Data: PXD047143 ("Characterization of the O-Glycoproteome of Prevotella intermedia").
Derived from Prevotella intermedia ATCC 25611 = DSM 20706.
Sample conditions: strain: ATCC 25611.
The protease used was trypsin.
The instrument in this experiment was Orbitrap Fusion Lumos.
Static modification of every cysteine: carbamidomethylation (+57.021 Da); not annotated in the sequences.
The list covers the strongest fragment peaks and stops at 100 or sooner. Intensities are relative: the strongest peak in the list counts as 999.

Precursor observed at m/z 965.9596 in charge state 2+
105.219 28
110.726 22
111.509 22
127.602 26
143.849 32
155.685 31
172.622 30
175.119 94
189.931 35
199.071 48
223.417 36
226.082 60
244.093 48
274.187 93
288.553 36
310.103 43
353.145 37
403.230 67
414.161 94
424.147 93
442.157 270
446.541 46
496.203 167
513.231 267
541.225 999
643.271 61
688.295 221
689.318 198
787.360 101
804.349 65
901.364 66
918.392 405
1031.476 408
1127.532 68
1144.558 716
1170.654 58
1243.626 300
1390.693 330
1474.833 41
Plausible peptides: {"(pyro)-QSENVFVLINDNGDEVR": "99%"}
Formula: C82H127N23O31; Theoretical neutral mass: 1929.9068 Da; Observed mass: 1929.905 Da; Order taken from the database: Q1-S2, E3-N4, N12-D14
Annotated peaks: 175.119: y1 | 199.071: b2 | 226.082: int EN-H2O | 244.093: int EN | 274.187: y2 | 310.103: b3-H2O | 403.230: y3 | 414.161: a4 | 424.147: b4-H2O | 442.157: b4 | 513.231: a5 | 541.225: b5 | 688.295: b6 | 689.318: y6 | 787.360: b7 | 804.349: y7 | 901.364: y8-NH3 | 918.392: y8 | 1031.476: y9 | 1127.532: y10-NH3 | 1144.558: y10 | 1243.626: y11 | 1390.693: y12